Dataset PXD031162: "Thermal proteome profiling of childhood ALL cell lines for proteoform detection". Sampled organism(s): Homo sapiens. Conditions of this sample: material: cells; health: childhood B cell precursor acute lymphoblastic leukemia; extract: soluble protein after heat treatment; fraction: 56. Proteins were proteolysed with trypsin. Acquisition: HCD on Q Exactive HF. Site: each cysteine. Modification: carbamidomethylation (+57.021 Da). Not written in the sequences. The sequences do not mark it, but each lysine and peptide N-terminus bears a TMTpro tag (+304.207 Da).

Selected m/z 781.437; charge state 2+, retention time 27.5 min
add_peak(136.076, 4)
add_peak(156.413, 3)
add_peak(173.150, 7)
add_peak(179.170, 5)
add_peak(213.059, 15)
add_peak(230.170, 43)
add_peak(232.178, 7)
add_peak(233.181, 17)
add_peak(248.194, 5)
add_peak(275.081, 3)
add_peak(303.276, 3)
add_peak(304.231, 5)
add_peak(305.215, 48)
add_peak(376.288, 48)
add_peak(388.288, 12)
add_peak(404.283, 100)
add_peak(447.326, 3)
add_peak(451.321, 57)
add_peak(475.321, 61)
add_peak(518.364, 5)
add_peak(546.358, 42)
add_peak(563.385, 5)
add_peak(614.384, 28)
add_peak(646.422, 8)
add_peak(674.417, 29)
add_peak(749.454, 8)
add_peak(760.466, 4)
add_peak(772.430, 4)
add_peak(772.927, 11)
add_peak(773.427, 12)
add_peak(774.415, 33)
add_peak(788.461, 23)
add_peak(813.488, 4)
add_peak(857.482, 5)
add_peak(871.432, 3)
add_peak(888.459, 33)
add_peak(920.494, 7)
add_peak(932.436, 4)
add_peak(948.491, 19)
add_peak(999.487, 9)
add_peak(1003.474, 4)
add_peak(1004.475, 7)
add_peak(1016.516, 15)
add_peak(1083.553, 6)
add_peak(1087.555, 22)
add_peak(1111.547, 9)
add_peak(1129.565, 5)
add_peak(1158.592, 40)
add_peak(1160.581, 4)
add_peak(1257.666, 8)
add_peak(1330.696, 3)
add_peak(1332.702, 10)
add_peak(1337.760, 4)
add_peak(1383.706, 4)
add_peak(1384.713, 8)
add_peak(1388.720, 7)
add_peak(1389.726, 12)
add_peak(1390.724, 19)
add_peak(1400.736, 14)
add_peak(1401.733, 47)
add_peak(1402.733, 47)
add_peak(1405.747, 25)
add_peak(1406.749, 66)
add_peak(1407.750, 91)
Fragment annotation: 404.28 = b1; 475.32 = b2; 451.32 = y1; 376.29 = a1; 305.22 = whole tag; 546.36 = b3; 1158.59 = y7; 888.46 = y4; 774.42 = y3; 674.42 = b4; 614.38 = y2; 788.46 = b5; 1087.56 = y6; 948.49 = b6; 1016.52 = y5; 773.43 = prec-NH3^2 iso1; 772.93 = prec-NH3^2; 999.49 = y5-NH3; 1111.55 = b7; 646.42 = a4; 920.49 = a6; 1083.55 = a7; 518.36 = a3; 772.43 = prec-H2O^2; 136.08 = immonium Y; 760.47 = a5; 447.33 = a2; 871.43 = y4-NH3; 275.08 = internal NC
Matches:
* VAAQNCYK | 0.99
Calculated monoisotopic mass: 1560.8579 Da; Backbone bonds with an ion: 7 of 7; Source protein: Triosephosphate isomerase (TPI1, P60174); Residues: 62-69; Taxon: Homo sapiens; Neutral mass: 1560.859 Da; Cleavage: one end was not made by the enzyme